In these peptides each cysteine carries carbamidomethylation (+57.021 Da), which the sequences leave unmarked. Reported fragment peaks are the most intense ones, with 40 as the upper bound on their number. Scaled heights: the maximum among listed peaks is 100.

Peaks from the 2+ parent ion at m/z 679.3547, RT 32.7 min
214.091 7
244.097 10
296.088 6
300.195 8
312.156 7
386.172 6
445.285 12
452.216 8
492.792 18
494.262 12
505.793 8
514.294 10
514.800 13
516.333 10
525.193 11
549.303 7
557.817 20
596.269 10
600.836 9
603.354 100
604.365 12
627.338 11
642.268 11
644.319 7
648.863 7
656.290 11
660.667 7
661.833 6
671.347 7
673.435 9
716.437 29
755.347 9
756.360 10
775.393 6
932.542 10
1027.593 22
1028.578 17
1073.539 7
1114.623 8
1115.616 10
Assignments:
| m/z | ion |
|---|---|
| 445.285 | y3 +K(carb)VR |
| 516.333 | y4 +A |
| 603.354 | y5 +S |
| 716.437 | y6 +L |
| 1027.593 | y9 +PDV |
| 514.294 | y9++ |
| 1114.623 | y10 +S |
| 557.817 | y10++ |
| 244.097 | b2 +DQ |
| 642.268 | b6 |
| 755.347 | b7 +L |
| 505.793 | y9-NH3++ |
| 549.303 | y10-NH3++ |
| 525.193 | b5-H2O |
| 312.156 | int. PDV |
Top hit: DQSPDVLSAK(carb)VR
Chance of being right: 85%
Modified residues: carbamylation on K10
Cleavages seen: 6 of 11
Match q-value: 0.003

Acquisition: Cleavage enzyme: trypsin. Run on maXis.